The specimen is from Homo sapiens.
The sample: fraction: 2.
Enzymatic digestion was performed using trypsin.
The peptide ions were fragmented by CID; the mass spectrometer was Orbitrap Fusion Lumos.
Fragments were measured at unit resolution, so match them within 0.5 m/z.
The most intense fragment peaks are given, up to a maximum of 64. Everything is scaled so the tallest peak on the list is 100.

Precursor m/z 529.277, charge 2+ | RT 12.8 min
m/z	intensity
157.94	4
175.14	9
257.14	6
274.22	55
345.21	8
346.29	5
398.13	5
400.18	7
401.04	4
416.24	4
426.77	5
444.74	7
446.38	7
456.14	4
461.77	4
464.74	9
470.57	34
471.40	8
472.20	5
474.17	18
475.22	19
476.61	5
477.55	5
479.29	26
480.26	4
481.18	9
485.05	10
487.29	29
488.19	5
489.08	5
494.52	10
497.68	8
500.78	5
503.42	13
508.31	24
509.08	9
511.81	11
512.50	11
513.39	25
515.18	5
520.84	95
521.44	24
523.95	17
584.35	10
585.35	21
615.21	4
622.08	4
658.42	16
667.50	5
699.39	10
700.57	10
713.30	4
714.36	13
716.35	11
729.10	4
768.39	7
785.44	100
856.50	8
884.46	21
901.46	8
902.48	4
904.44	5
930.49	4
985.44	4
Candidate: (tmt)-DEPSGPAR (probable)
Modifications: a TMT 6/10/11-plex tag on the N-terminus; Molecular formula: C41[13C]4H73N12[15N]O16; Share of listed intensity explained: 14%; Taxon: Homo sapiens
Peak identities: y1 at 175.14 | y4 at 400.18 | y5 at 487.29 | y6 at 584.35 | y7 at 713.30 | b1 at 345.21 | b2 at 474.17 | b4 at 658.42 | b2-H2O at 456.14 | a2 at 446.38 | y5 M+1 at 488.19